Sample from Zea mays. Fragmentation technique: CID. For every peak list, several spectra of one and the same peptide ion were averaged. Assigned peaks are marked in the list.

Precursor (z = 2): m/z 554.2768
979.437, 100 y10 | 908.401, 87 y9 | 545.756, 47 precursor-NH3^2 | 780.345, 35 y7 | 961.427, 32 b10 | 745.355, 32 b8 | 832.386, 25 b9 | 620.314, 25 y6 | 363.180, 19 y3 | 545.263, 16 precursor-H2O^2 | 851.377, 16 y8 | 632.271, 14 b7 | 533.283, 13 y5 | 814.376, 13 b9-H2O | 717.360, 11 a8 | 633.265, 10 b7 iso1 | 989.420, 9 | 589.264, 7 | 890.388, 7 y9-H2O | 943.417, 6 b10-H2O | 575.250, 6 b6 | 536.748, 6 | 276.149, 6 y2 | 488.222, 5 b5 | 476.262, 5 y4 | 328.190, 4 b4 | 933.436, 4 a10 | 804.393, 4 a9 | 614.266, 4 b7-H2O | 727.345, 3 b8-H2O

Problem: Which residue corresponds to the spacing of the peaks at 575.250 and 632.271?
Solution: Gap of 57.021 observed, consistent with residue mass 57.021 for glycine (G).

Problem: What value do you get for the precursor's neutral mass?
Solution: The value is 1106.539 Da, the product of (m/z − 1.00728) and 2.

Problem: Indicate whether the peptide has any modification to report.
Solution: Yes, it has carbamidomethylation on C5.

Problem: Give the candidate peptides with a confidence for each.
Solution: KAGAC[+57.0215]SGLSEK, 99%

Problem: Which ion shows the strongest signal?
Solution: m/z 979.437 is identified as y10, representing the last 10 residues (AGACSGLSEK), charge 1+.

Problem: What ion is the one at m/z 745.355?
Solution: m/z 745.355 = b8; the first 8 residues (KAGACSGL), charge 1+.

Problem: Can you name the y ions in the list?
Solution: y2, y3, y4, y5, y6, y7, y8, y9 and y10.

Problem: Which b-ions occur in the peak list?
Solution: b4, b5, b6, b7, b8, b9 and b10.